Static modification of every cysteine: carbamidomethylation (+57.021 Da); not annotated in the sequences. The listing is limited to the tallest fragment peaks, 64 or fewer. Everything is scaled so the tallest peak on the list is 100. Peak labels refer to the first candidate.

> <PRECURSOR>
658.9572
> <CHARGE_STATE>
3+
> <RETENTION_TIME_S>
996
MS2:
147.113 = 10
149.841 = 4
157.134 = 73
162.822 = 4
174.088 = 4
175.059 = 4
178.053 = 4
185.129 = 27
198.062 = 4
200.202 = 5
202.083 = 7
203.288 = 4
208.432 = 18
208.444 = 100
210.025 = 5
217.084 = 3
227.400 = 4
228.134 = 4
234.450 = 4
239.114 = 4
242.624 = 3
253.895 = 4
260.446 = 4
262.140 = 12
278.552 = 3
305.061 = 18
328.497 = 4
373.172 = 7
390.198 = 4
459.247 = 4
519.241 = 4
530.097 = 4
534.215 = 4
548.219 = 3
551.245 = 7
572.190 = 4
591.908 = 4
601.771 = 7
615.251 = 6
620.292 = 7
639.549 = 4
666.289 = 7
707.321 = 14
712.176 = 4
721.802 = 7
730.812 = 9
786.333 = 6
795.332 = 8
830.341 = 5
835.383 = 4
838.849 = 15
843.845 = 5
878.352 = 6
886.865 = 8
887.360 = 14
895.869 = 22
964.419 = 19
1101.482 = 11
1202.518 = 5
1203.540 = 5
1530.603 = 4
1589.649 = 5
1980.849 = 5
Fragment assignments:
147.11  y1+
157.13  a2+
174.09  internal NS-CO
185.13  b2+
202.08  internal NS
217.08  internal SE
228.13  internal LN
239.11  internal TH
262.14  y2+
373.17  y3-NH3+
390.20  y3+
519.24  y4+
551.25  y9++
601.77  y10++
620.29  y5+
666.29  y11++
707.32  y6+
721.80  y12-H2O++
730.81  y12++
786.33  y13-H2O++
795.33  y13++
830.34  y14-NH3++
835.38  y7+
838.85  y14++
886.87  y15-H2O++
887.36  y15-NH3++
895.87  y15++
964.42  y8+
1101.48  y9+
1589.65  y13+
Putative IDs:
1. ALNSEEETHEQSTEQDK (99%)
Chemical formula: C78H123N23O37
Calculated monoisotopic mass: 1973.8450 Da
Mass error: +2.4 ppm
Intensity explained: 56%
Cleavages seen: 15 of 16
Protein match: SPARC-like protein 1 (Sparcl1, P70663)
Location: 67-83
Peptide ends: one end was not made by the enzyme
Order not shown by the fragments: A1-L2

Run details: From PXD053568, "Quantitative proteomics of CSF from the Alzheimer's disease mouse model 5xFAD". Sample from Mus musculus. The study tests how amyloid pathology in the 5xFAD Alzheimer's disease mouse model changes the cerebrospinal fluid proteome, using an improved CSF collection method. CSF from 7-month-old 5xFAD mice and wild-type littermates (n = 5 each) was analysed by label-free LC-MS/MS with both data-dependent and data-independent acquisition. Experimental condition: material: cerebrospinal fluid. The protease used was trypsin. Spectra were acquired by HCD fragmentation; the instrument was Q Exactive HF.